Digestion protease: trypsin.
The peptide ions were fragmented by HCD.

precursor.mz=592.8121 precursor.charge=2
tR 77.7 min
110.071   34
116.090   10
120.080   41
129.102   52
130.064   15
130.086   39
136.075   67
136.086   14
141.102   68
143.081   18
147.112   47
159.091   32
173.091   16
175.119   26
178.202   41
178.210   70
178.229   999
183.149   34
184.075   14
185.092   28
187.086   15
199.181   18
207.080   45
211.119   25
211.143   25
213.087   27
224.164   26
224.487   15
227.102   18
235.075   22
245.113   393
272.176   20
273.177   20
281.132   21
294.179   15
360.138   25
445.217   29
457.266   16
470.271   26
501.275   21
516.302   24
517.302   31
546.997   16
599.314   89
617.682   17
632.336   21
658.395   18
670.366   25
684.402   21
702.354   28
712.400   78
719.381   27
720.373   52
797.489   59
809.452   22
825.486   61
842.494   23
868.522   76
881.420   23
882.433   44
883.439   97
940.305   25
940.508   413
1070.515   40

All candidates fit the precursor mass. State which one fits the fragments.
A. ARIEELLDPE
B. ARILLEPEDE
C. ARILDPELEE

Best fit: A
Per candidate, the matched b and y ions number 7 for A, 0 for B and 0 for C.

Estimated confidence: 99%
Fragment annotation: 940.508: b8, 245.113: y2, 599.314: b5, 712.400: b6, 825.486: b7, 797.489: a7, 470.271: b4, 360.138: y3, 211.119: b2-17, 684.402: a6, 227.102: y2-18